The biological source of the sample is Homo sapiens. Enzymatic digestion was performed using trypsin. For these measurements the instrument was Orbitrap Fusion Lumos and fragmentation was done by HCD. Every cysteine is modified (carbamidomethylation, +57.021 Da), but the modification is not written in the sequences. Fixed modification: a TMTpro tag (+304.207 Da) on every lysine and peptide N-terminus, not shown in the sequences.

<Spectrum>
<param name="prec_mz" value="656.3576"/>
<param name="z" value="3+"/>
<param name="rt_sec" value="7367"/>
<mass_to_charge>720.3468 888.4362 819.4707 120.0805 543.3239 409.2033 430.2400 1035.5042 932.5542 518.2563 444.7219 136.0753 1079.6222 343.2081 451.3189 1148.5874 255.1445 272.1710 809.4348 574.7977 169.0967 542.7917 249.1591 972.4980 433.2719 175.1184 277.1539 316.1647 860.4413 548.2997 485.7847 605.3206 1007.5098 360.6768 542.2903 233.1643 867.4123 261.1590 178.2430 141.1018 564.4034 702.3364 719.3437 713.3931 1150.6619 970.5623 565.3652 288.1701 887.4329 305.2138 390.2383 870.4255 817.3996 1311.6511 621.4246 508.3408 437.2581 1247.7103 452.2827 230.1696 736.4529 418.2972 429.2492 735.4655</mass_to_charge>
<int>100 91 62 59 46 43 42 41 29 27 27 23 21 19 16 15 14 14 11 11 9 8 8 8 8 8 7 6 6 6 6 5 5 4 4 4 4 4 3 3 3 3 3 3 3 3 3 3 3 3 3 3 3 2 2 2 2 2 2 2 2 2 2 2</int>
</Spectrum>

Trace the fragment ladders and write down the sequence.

In neutral form, the 3+ precursor at m/z 656.3576 has a mass of 1966.051 Da.

Stepping through the y ions from the C-terminus, beginning from water plus a proton (19.018):
y1 175.1184: +156.1006 = R
y2 272.1710: +97.0526 = P
y3 343.2081: +71.0371 = A
y4 430.2400: +87.0319 = S
y5 543.3239: +113.0839 = L/I
y7 819.4707: +276.1468 = tentatively L/I + Y, order unknown
y8 932.5542: +113.0835 = L/I
y9 1079.6222: +147.0680 = F
y10 1150.6619: +71.0397 = A
y11 1247.7103: +97.0484 = P
The whole peptide (MH+) lies 719.35 above the last y ion, matching residues not identified by this step

The b ions, taken from the N-terminus, build up from a proton (1.007):
b1 433.2719: +432.2646 = Q with the terminal +304.21
b2 548.2997: +115.0278 = D
b3 605.3206: +57.0209 = G
b4 720.3468: +115.0262 = D
b5 817.3996: +97.0528 = P
b6 888.4362: +71.0366 = A
b7 1035.5042: +147.0680 = F
b8 1148.5874: +113.0832 = L/I
b9 1311.6511: +163.0637 = Y

The complement of y 543.3239 lies 113.09 from b 1311.6511: L/I

Matched to QDGDPAFLYLLSAPR, 1966.048 Da calc. Note that the steps do not separate L from I.

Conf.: near certain
Explained peaks: 720.3468 b4; 888.4362 b6; 819.4707 y7; 120.0805 immonium F; 543.3239 y5; 430.2400 y4; 1035.5042 b7; 932.5542 y8; 136.0753 immonium Y; 1079.6222 y9; 343.2081 y3; 1148.5874 b8; 255.1445 y2-NH3; 272.1710 y2; 169.0967 internal PA; 249.1591 internal LY-CO; 433.2719 b1; 175.1184 y1; 277.1539 internal LY; 316.1647 internal PAF; 860.4413 a6; 548.2997 b2; 605.3206 b3; 1007.5098 a7; 233.1643 internal FL-CO; 261.1590 internal FL; 141.1018 internal PA-CO; 702.3364 b4-H2O; 1150.6619 y10; 305.2138 whole tag; 390.2383 internal LYL; 870.4255 b6-H2O; 817.3996 b5; 1311.6511 b9; 1247.7103 y11; 429.2492 internal PAFL